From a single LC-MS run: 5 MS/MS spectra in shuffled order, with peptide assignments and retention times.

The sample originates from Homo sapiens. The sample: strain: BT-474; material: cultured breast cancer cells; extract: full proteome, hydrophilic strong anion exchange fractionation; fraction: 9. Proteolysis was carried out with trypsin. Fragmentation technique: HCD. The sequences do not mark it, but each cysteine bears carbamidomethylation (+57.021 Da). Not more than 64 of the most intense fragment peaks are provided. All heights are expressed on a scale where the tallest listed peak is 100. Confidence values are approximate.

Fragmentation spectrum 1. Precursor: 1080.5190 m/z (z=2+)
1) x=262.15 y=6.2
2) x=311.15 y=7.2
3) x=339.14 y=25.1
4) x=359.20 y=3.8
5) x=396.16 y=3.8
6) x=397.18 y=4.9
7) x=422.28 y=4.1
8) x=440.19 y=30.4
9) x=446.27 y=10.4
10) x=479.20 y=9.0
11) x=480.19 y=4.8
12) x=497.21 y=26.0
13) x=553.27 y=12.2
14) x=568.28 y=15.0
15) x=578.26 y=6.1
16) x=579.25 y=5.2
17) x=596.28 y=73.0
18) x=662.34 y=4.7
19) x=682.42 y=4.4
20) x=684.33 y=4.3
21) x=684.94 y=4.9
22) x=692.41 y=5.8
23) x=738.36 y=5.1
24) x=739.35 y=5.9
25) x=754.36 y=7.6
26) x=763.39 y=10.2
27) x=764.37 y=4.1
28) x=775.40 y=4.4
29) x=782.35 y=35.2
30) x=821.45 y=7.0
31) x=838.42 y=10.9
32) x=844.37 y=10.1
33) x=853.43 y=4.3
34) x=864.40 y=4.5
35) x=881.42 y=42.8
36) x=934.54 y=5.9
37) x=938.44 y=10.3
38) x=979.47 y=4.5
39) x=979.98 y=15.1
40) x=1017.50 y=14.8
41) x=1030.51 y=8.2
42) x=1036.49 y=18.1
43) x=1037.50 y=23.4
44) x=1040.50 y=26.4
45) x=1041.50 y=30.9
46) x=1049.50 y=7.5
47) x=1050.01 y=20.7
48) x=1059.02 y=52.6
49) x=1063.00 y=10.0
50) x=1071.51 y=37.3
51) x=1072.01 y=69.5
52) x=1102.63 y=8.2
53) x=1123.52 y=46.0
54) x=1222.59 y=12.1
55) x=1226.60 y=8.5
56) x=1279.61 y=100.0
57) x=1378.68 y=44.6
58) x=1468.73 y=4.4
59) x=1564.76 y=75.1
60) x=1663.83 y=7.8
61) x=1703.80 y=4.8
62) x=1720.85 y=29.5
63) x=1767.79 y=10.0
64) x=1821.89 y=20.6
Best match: (carb)-GTHTGVWVGVSGSETSEALSR (99%)
Assignments: 262.15 [y2]; 446.27 [y4]; 662.34 [y6]; 763.39 [y7]; 979.47 [y9]; 1036.49 [y10]; 1123.52 [y11]; 1222.59 [y12]; 1279.61 [y13]; 1378.68 [y14]; 1564.76 [y15]; 1663.83 [y16]; 1720.85 [y17]; 1821.89 [y18]; 979.98 [y19 2+]; 1030.51 [y20 2+]; 339.14 [b3]; 440.19 [b4]; 497.21 [b5]; 596.28 [b6]; 782.35 [b7]; 881.42 [b8]; 938.44 [b9]; 1037.50 [b10]; 479.20 [b5-H2O]; 578.26 [b6-H2O]; 1767.79 [b18-H2O]; 311.15 [a3]; 568.28 [a6]; 754.36 [a7]; 853.43 [a8]; 1071.51 [parent-H2O 2+]; 1072.01 [parent-NH3 2+]; 397.18 [internal-THTG]
Eluted at 46.5 min

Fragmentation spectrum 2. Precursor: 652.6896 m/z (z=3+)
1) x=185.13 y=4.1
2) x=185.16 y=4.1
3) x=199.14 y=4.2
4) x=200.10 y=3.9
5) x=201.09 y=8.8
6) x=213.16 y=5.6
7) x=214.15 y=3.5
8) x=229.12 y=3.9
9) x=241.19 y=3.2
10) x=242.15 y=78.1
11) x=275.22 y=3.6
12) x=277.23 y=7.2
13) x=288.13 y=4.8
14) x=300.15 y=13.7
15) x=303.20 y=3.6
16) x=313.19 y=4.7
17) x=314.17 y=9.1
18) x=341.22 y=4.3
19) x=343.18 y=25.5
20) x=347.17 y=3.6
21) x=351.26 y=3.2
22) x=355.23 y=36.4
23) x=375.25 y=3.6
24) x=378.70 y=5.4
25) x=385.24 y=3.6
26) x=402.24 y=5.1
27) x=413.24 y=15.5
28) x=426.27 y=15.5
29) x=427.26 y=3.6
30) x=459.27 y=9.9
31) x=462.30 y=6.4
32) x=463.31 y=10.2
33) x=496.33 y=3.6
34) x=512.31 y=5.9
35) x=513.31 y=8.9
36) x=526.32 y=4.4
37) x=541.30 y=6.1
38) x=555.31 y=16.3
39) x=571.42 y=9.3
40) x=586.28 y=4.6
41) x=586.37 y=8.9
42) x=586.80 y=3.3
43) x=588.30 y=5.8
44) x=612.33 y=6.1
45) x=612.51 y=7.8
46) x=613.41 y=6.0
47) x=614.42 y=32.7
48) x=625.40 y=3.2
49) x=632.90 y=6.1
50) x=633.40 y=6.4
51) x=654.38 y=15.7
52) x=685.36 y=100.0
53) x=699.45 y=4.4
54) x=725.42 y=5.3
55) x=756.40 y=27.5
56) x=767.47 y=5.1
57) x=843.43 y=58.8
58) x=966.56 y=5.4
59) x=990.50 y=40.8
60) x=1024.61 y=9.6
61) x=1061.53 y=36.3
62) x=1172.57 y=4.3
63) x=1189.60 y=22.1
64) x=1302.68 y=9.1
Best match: (carb)-VVLAEVIQAFSAPENAVR (99%)
Assignments: 459.27 [y4]; 588.30 [y5]; 685.36 [y6]; 343.18 [y6 2+]; 756.40 [y7]; 378.70 [y7 2+]; 843.43 [y8]; 990.50 [y9]; 1061.53 [y10]; 1189.60 [y11]; 1302.68 [y12]; 242.15 [b2]; 355.23 [b3]; 426.27 [b4]; 555.31 [b5]; 654.38 [b6]; 767.47 [b7]; 966.56 [b9]; 1172.57 [y11-NH3]; 214.15 [a2]; 185.13 [internal-LA]; 185.16 [internal-VL-CO]; 200.10 [internal-QA]; 201.09 [internal-AE]; 213.16 [internal-VL]; 229.12 [internal-EV]; 300.15 [internal-AEV]; 313.19 [internal-IQA]; 314.17 [internal-LAE]; 341.22 [internal-VIQ]; 347.17 [internal-QAF]; 413.24 [internal-VLAE]
Eluted at 84.6 min

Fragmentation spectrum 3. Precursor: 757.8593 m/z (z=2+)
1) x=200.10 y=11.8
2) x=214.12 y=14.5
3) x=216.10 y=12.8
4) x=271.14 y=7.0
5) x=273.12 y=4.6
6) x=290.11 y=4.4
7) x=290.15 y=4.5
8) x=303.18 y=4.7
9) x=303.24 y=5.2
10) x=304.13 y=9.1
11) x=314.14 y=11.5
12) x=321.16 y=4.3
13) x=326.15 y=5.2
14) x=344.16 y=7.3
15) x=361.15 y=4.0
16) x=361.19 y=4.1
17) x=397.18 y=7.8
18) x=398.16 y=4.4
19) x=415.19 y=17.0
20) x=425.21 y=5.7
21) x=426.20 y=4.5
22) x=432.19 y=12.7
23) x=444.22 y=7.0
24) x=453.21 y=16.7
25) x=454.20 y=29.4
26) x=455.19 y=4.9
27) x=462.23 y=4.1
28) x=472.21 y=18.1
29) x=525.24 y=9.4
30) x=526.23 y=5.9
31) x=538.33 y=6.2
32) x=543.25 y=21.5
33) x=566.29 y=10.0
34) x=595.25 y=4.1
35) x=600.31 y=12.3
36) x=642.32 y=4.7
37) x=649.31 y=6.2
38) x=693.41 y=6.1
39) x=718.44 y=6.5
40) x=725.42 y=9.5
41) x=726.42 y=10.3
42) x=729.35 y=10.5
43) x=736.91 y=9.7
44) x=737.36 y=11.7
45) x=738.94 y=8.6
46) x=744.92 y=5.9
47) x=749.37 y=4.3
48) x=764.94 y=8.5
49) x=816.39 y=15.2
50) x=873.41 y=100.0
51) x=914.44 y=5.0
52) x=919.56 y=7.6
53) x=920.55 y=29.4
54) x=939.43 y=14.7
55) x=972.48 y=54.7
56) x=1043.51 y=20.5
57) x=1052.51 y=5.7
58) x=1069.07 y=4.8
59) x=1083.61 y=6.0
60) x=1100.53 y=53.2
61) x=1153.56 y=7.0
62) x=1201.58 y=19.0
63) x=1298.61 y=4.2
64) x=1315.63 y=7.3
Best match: (carb)-GVNTGAVGSYIYDR (90%)
Assignments: 290.15 [y2]; 453.21 [y3]; 566.29 [y4]; 729.35 [y5]; 816.39 [y6]; 873.41 [y7]; 972.48 [y8]; 1043.51 [y9]; 1100.53 [y10]; 1201.58 [y11]; 1315.63 [y12]; 200.10 [b2]; 314.14 [b3]; 415.19 [b4]; 472.21 [b5]; 543.25 [b6]; 642.32 [b7]; 273.12 [y2-NH3]; 1298.61 [y12-NH3]; 649.31 [y12-H2O 2+]; 397.18 [b4-H2O]; 398.16 [b4-NH3]; 454.20 [b5-H2O]; 525.24 [b6-H2O]; 526.23 [b6-NH3]; 214.12 [internal-VN]; 216.10 [internal-NT]; 344.16 [internal-NTGA]
Eluted at 49.0 min

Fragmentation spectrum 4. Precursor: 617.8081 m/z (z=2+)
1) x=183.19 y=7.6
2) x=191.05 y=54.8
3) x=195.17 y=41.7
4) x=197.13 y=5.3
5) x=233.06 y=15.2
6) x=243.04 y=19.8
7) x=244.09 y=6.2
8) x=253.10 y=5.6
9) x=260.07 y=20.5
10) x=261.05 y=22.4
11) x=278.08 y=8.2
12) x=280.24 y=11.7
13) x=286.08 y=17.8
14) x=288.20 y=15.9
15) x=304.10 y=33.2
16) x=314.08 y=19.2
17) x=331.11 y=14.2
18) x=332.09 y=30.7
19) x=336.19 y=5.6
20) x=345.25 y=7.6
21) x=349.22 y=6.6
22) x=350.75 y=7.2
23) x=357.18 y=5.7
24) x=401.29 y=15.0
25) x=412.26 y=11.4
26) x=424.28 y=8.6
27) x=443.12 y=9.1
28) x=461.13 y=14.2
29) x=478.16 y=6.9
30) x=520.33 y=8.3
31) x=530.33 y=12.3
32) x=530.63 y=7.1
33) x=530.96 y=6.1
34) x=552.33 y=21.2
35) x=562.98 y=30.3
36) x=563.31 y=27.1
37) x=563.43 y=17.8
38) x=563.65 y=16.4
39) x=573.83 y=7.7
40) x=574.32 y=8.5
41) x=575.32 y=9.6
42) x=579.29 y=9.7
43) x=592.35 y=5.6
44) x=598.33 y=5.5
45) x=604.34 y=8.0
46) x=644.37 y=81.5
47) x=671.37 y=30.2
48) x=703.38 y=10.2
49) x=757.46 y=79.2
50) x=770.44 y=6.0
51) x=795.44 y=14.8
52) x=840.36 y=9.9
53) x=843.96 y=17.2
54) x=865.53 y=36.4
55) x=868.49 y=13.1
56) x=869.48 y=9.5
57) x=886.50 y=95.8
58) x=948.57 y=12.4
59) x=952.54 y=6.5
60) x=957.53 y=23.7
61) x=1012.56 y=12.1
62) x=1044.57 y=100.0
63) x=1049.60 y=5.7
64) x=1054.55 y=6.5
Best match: (carb)-M(ox)SAEINEIIR (99%)
Assignments: 288.20 [y2]; 401.29 [y3]; 530.33 [y4]; 644.37 [y5]; 757.46 [y6]; 886.50 [y7]; 957.53 [y8]; 1044.57 [y9]; 191.05 [b1]; 278.08 [b2]; 478.16 [b4]; 868.49 [y7-H2O]; 869.48 [y7-NH3]; 260.07 [b2-H2O]; 331.11 [b3-H2O]; 244.09 [internal-NE]; 357.18 [internal-EIN]
Eluted at 49.0 min

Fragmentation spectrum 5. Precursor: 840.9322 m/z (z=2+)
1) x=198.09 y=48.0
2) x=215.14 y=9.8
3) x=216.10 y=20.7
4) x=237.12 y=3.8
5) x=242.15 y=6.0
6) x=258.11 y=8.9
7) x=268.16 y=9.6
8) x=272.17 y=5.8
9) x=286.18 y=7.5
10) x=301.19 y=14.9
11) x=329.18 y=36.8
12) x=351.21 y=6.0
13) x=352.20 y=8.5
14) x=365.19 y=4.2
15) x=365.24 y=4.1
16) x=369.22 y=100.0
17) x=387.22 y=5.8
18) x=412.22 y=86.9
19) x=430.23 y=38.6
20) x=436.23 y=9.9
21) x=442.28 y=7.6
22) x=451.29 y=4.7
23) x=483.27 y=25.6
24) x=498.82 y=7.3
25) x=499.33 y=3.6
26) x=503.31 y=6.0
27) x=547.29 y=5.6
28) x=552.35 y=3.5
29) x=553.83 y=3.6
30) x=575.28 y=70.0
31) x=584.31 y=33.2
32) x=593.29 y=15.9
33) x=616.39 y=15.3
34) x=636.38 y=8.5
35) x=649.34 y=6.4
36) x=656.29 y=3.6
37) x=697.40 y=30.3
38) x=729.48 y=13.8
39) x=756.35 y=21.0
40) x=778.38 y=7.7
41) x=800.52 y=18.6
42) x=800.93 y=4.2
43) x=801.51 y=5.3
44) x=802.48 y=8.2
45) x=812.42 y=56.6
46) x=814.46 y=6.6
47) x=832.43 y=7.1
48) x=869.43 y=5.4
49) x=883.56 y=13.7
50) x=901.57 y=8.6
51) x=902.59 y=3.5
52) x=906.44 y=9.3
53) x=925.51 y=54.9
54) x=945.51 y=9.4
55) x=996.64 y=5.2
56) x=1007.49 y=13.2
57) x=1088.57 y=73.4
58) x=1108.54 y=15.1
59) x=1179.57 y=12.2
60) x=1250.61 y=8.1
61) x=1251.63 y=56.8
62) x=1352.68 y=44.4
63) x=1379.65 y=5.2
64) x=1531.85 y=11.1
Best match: (carb)-TALTYYLDITNPPR (99%)
Assignments: 272.17 [y2]; 369.22 [y3]; 483.27 [y4]; 584.31 [y5]; 697.40 [y6]; 812.42 [y7]; 925.51 [y8]; 1088.57 [y9]; 1251.63 [y10]; 1352.68 [y11]; 216.10 [b2]; 329.18 [b3]; 430.23 [b4]; 593.29 [b5]; 756.35 [b6]; 869.43 [b7]; 351.21 [y3-H2O]; 352.20 [y3-NH3]; 198.09 [b2-H2O]; 412.22 [b4-H2O]; 575.28 [b5-H2O]; 301.19 [a3]; 215.14 [internal-LT]; 268.16 [internal-ALT-H2O]; 286.18 [internal-ALT]
Eluted at 78.0 min